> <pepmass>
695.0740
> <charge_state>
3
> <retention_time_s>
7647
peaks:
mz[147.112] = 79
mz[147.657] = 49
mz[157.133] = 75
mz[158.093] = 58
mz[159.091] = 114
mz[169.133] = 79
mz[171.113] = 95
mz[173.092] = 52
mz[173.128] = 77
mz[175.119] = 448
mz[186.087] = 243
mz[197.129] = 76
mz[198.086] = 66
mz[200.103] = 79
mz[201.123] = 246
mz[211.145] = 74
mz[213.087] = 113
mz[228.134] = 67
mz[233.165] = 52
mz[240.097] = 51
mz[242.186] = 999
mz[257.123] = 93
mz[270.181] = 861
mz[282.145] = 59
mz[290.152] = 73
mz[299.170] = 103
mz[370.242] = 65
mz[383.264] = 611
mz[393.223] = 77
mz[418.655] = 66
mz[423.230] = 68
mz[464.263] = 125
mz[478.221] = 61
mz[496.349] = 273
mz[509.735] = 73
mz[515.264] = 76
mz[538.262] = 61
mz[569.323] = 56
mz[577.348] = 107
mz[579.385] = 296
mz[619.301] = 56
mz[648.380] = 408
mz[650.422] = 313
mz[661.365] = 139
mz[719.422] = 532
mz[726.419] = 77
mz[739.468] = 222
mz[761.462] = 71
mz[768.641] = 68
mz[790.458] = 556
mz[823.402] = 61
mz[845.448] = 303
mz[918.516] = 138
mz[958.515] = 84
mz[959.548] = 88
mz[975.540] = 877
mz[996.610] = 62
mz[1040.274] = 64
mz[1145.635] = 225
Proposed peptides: {"[Carbamidomethyl]-VIILTAAAQGIGQAAALAFAR": 0.70}
Precursor neutral mass: 2082.200 Da
Identified fragments: y(1)-NH3+ (158.093) | internal GI (171.113) | internal TA (173.092) | y(1)+ (175.119) | internal QG (186.087) | internal AQ (200.103) | internal GIG (228.134) | a(2)+ (242.186) | internal AQG (257.123) | b(2)+ (270.181) | internal AFA (290.152) | internal QGI (299.170) | b(3)+ (383.264) | y(3)+ (393.223) | y(4)+ (464.263) | b(4)+ (496.349) | y(5)+ (577.348) | b(5)-H2O+ (579.385) | y(6)+ (648.380) | b(6)-H2O+ (650.422) | y(7)+ (719.422) | b(7)+ (739.468) | y(8)+ (790.458) | y(9)+ (918.516) | y(10)-NH3+ (958.515) | y(10)+ (975.540) | y(12)+ (1145.635)

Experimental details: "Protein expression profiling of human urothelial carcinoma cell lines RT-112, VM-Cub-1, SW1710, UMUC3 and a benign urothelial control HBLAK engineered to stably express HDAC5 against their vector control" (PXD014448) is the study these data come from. The sample originates from Homo sapiens. Conditions of this sample: strain: SW1710; material: cultured cells; genotype: empty vector control; health: urothelial carcinoma; medium: DMEM GlutaMAX with 10% fetal calf serum. The protease here was trypsin. Fragment spectra were generated by HCD and measured on Q Exactive.